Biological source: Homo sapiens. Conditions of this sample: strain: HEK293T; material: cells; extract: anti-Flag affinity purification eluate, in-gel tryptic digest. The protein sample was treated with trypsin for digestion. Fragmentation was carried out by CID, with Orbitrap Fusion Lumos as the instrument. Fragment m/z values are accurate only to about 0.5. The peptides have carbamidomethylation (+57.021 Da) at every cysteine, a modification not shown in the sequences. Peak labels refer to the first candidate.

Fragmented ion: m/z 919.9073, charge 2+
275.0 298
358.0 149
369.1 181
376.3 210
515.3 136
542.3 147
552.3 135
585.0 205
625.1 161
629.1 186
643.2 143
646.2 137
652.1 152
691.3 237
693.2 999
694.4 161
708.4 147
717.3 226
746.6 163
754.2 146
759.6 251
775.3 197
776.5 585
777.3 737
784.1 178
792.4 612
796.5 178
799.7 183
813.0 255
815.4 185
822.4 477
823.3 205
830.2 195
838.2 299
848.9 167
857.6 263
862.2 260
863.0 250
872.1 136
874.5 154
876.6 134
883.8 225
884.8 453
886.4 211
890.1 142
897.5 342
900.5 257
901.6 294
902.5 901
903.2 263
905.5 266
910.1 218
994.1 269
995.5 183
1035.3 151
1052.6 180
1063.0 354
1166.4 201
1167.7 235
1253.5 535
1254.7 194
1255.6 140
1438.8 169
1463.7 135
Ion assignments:
y4	552.3
y6	776.5
y7	905.5
y8	1052.6
y9	1166.4
y10	1253.5
y12	1463.7
b2	275.0
b3	376.3
b3-H2O	358.0
y8-NH3 or a9	1035.3
y10 iso1	1254.7
Peptide candidates: {"CNTPLSNFESHQNYK": 0.99}
Mods: only the fixed ones | Theoretical neutral mass: 1837.8053 Da | Intensity explained: 18% | Bond coverage: 8 of 14 | Observed mass: 1837.800 Da